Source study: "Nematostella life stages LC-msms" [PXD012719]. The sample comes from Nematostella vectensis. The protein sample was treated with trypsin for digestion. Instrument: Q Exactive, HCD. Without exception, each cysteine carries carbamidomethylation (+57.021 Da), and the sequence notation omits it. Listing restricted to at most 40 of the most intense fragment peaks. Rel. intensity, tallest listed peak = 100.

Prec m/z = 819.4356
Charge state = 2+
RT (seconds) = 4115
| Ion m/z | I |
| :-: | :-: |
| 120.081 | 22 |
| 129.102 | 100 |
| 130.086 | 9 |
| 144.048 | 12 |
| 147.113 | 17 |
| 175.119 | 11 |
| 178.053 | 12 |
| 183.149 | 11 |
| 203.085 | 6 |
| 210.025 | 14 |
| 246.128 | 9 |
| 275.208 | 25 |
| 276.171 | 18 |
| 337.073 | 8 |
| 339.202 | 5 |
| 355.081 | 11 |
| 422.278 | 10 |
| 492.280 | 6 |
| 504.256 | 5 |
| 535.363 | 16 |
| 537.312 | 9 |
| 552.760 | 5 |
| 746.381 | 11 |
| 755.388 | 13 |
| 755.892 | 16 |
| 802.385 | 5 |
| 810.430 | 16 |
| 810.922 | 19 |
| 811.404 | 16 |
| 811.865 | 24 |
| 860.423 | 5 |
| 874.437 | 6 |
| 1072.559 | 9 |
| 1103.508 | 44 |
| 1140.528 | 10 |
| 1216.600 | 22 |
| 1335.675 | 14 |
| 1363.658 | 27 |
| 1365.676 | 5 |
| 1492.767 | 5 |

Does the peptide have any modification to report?
No, there is none to report.

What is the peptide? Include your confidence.
ARFEELNQDLFKK
Reliability: almost certain

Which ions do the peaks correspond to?
Imm-F: 120.081
y1-H2O: 129.102
y1-NH3: 130.086
y1: 147.113
y2: 275.208
int. FK: 276.171
y3: 422.278
b4: 504.256
y4: 535.363
b6: 746.381
p-H2O^2: 810.430
p-NH3^2: 810.922
b7: 860.423
b9: 1103.508
b10: 1216.600
a11: 1335.675
b11: 1363.658

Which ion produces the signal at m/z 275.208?
The ion at m/z 275.208 is y2, corresponding to the last 2 residues (KK), charge 1+.

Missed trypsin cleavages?
Missed sites: 2, after R2 and K12.

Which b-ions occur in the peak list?
b4, b6, b7, b9, b10 and b11.